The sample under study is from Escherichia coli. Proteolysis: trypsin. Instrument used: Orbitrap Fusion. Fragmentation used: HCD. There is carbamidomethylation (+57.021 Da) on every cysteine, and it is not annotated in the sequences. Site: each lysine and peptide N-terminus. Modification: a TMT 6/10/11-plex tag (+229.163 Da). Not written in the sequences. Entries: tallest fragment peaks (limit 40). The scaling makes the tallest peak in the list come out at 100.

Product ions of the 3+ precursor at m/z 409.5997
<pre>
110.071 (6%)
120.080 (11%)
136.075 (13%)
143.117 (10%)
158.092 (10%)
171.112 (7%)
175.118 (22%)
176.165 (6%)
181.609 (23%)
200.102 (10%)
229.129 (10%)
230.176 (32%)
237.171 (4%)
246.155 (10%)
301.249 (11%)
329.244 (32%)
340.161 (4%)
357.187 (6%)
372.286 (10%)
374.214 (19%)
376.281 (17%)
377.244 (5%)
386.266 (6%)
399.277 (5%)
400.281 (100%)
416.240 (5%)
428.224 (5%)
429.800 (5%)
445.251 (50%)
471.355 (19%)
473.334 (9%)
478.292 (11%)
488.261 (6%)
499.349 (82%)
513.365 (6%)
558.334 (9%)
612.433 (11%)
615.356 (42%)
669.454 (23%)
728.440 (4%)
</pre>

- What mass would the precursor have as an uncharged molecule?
  1225.777 Da, the result of (m/z minus 1.00728) times 3.

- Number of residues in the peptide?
  Number of residues: 10.

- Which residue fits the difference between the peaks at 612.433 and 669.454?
  Here the gap is 57.021, a match for glycine (G) with its residue mass of 57.021.

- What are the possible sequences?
  VAVLGLAQAR, secure

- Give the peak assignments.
  143.117 int. AV-CO, 158.092 y1-NH3, 171.112 int. AV, 175.118 y1, 200.102 int. AQ, 229.129 y2-NH3, 246.155 y2, 357.187 y3-NH3, 374.214 y3, 428.224 y4-NH3, 445.251 y4, 558.334 y5, 612.433 b4, 615.356 y6, 669.454 b5, 728.440 y7

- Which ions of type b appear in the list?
  b4 and b5.

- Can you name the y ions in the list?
  y1, y2, y3, y4, y5, y6 and y7.

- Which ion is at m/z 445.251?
  m/z 445.251 is labelled y4, which refers to the last 4 residues (AQAR), charge 1+.

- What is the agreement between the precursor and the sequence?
  Expected m/z 409.5976; deviation +5.1 ppm.